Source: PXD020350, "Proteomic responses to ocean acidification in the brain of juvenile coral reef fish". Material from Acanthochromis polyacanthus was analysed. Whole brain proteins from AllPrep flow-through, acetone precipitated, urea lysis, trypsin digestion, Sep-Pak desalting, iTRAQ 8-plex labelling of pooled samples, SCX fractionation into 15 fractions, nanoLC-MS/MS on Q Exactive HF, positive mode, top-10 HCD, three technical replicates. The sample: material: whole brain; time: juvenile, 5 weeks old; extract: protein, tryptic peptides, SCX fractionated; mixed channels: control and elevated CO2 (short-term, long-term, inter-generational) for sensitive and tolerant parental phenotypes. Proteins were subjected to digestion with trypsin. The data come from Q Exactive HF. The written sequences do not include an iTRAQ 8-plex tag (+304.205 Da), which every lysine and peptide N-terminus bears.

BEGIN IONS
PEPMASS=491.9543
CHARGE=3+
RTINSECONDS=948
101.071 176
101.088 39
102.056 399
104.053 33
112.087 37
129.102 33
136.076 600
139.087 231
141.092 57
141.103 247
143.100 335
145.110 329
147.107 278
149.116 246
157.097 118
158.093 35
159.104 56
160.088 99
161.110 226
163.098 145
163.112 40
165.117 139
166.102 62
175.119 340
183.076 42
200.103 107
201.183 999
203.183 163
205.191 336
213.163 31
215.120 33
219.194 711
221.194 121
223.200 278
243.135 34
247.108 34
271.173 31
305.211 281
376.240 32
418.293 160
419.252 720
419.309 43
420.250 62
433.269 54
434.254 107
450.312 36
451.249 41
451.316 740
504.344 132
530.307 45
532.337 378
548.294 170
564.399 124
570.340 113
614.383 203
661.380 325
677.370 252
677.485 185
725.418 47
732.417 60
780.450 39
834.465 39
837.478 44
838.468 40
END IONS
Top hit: NLEAQYK
Conf.: very strong, 99%
Modifications: only the fixed ones
Chemical formula: C52[13C]14H108N16[15N]2O19
Monoisotopic mass: 1472.8449 Da
Precursor mass error: -2.6 ppm
Share of listed intensity explained: 35%
Bond coverage: 6 of 6
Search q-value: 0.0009
Order not fixed by the main ion series: none
Peak annotations:
mz,ion
101.071,imm Q
102.056,imm E
136.076,imm Y
305.211,whole tag
419.252,b1
451.316,y1
504.344,a2
532.337,b2
614.383,y2
661.380,b3
725.418,y3-NH3
732.417,b4